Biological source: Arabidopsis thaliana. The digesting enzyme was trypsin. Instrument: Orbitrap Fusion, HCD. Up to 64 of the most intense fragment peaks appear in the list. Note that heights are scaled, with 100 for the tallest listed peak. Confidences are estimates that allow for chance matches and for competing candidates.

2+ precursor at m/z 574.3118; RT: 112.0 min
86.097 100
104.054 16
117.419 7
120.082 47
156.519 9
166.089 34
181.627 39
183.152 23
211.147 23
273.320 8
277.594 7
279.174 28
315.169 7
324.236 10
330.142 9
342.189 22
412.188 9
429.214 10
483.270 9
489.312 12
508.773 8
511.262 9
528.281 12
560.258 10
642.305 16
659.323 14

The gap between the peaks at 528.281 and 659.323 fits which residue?
The residue matching the gap of 131.042 is methionine (M), residue mass 131.040.

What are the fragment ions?
immonium L/I = 86.097, immonium M = 104.054, immonium F = 120.082, y1+ = 166.089, internal PI-CO = 183.152, internal PI = 211.147, y2+ = 279.174, internal SAGV = 315.169, internal NSAG = 330.142, internal MPI = 342.189, b5-NH3+ = 412.188, b5+ = 429.214, y4+ = 489.312, b6-NH3+ = 511.262, b6+ = 528.281, b7-NH3+ = 642.305, b7+ = 659.323

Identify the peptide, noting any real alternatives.
- VNSAGVMPIIF, firm

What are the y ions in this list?
y1, y2 and y4.

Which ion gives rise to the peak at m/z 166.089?
Peak at m/z 166.089, assigned y1+: the last residue (F), charge 1+.